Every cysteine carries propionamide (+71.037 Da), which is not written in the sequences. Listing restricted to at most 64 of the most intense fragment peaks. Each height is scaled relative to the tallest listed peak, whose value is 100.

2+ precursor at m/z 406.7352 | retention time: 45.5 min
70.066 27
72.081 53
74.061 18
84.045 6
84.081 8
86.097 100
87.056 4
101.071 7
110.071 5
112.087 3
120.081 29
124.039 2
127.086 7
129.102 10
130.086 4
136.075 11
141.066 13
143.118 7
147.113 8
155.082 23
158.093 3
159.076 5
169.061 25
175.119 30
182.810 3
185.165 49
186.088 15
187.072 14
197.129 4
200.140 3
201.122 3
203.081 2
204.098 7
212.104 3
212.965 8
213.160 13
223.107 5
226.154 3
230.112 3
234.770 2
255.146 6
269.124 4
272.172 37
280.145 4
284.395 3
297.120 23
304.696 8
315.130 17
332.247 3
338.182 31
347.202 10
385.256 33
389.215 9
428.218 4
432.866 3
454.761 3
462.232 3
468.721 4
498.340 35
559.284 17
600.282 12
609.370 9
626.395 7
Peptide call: GQEILPR, probability 98%
Modified residues: none
Mass error: +0.8 ppm
Intensity explained: 46%
Bonds covered: 5 of 6
Protein's organism: Bos taurus
Residues the ladder does not order: G1-Q2
Fragment annotation: 70.066 -> imm(P), 84.045 -> imm(E-H2O), 86.097 -> imm(L/I), 101.071 -> imm(Q), 112.087 -> imm(R-NH3), 158.093 -> a2, 169.061 -> b2-NH3, 175.119 -> y1, 186.088 -> b2, 255.146 -> y2-NH3, 272.172 -> y2, 297.120 -> b3-H2O, 315.130 -> b3, 385.256 -> y3, 428.218 -> b4, 498.340 -> y4, 609.370 -> y5-H2O

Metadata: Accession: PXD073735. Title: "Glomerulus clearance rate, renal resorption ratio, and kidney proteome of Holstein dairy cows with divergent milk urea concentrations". Sample species: Bos taurus. Sample conditions: strain: German Holstein; material: kidney cortex and medulla; medium: total mixed ration, 15% crude protein. Cleaved with trypsin. MS instrument: Q Exactive HF.